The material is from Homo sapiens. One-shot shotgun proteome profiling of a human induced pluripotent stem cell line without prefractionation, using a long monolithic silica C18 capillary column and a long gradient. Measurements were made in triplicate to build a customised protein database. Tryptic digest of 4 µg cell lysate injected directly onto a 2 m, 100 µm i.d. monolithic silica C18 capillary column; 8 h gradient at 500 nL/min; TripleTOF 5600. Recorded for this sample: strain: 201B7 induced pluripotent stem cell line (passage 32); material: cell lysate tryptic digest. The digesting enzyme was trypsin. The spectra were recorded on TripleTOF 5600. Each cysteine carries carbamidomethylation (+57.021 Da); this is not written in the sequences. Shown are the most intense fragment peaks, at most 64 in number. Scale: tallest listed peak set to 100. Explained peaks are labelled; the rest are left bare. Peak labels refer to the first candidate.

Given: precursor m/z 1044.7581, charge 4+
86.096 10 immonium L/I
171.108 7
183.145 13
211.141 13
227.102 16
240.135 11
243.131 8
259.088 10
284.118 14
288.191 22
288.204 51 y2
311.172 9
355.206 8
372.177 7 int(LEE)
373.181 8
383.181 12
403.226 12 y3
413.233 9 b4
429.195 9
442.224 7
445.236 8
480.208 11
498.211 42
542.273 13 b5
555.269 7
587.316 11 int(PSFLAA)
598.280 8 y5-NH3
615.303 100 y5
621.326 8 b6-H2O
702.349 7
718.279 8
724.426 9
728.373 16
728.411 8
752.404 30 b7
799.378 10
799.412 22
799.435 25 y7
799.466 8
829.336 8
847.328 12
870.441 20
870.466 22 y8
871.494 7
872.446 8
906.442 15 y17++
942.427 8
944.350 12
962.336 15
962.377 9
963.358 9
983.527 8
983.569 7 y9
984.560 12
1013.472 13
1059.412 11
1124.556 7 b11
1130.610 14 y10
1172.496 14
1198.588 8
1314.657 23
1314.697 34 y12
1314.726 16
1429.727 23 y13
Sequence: GILEEPLPSTSSEEEDPLAGISLPEGVDPSFLAALPDDIR - 90%
Elemental formula: C184H291N43O67
Monoisotopic mass: 4175.0685 Da
Share of listed intensity explained: 43%
Bonds covered: 14 of 39
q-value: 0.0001
Protein: E3 ubiquitin-protein ligase HUWE1 (HUWE1, Q7Z6Z7)
Residues: 2942-2981
Species: Homo sapiens
Neutral mass: 4175.003 Da
Order not shown by the fragments: G1-E4, P6-L7, P8-S11, S12-L23, P24-V27, P29-S30, A34-L35, P36-D37, I39-R40